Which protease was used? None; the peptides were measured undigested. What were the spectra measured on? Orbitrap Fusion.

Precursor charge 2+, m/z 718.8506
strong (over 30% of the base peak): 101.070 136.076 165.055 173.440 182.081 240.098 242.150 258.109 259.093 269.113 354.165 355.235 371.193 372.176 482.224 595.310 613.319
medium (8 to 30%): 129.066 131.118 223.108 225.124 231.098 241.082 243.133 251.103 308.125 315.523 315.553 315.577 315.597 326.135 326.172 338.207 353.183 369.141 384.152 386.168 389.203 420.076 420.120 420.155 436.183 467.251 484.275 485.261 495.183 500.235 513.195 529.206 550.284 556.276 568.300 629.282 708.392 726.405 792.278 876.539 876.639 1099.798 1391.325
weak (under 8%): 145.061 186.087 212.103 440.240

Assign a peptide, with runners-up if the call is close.
* EELQLLQEQGSY	very high, 99%

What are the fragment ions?
- 101.07: imm Q
- 136.08: imm Y
- 145.06: GS internal
- 182.08: y1
- 186.09: QG internal
- 225.12: EL-H2O internal
- 231.10: a2
- 240.10: QE-H2O internal
- 241.08: b2-H2O
- 242.15: LQ internal
- 243.13: EL internal
- 251.10: y2-H2O
- 258.11: QE internal
- 259.09: b2
- 269.11: y2
- 308.13: y3-H2O
- 326.14: y3
- 353.18: ELQ-H2O internal
- 354.17: b3-H2O
- 355.24: LQL internal
- 371.19: ELQ internal
- 372.18: b3
- 386.17: QEQ internal
- 436.18: y4-H2O
- 482.22: b4-H2O
- 484.28: ELQL internal
- 500.24: b4
- 595.31: b5-H2O
- 613.32: b5
- 708.39: b6-H2O
- 726.41: b6

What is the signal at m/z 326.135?
m/z: 326.135 | Ion: y3 | Description: the last 3 residues (GSY), charge 1+

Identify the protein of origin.
26S proteasome regulatory subunit 8 (PSMC5, P62195), residues 61 to 72.